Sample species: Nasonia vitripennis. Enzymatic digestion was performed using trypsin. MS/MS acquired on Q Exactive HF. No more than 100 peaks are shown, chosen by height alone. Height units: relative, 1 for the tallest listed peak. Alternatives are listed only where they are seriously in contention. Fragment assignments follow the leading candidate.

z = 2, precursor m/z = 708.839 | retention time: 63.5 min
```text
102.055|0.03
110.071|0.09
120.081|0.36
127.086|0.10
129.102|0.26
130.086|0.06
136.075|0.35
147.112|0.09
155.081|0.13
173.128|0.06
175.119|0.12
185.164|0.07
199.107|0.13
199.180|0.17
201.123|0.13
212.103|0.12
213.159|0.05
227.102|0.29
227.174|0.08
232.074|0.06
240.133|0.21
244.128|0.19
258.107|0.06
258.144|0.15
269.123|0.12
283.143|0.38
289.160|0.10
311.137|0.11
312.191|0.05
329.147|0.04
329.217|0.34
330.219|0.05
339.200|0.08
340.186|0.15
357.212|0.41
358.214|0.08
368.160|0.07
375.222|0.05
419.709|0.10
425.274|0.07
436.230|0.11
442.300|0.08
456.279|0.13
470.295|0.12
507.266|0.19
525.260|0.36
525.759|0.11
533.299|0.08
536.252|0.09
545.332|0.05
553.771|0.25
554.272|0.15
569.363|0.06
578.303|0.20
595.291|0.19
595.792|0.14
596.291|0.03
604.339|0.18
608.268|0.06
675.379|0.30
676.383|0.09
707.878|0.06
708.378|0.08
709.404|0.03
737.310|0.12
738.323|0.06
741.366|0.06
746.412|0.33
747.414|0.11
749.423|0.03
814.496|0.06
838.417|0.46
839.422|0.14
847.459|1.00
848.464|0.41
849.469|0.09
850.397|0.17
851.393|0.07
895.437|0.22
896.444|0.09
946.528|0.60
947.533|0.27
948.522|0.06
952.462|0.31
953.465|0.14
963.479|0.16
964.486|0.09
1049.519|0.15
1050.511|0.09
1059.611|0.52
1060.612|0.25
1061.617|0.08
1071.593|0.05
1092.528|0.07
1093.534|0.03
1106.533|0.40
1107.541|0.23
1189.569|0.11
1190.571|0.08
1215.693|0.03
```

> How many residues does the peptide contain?
Number of residues: 14.

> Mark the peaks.
175.119 [y1], 289.160 [y3], 436.230 [y4], 507.266 [y5], 578.303 [y6], 741.366 [y7], 838.417 [y8], 419.709 [y8++], 895.437 [y9], 952.462 [y10], 1049.519 [y11], 525.260 [y11++], 1106.533 [y12], 553.771 [y12++], 311.137 [b2], 368.160 [b3], 283.143 [a2], 212.103 [internal GPG], 269.123 [internal GPGG], 120.081 [imm. F], 136.075 [imm. Y], 525.759 [y11++ isotope], 554.272 [y12++ isotope], 839.422 [y8 isotope], 896.444 [y9 isotope], 953.465 [y10 isotope], 1107.541 [y12 isotope]

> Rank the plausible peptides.
FYGPGGPYAAFGGR
Confidence: very high, 99%
Likely also present: LSGVLVTAAASTVAR [z=2] - 201.123 [b2], 258.144 [b3], 357.212 [b4], 470.295 [b5], 533.299 [y5], 569.363 [b6], 604.339 [y6], 675.379 [y7], 746.412 [y8], 847.459 [y9], 946.528 [y10], 1059.611 [y11]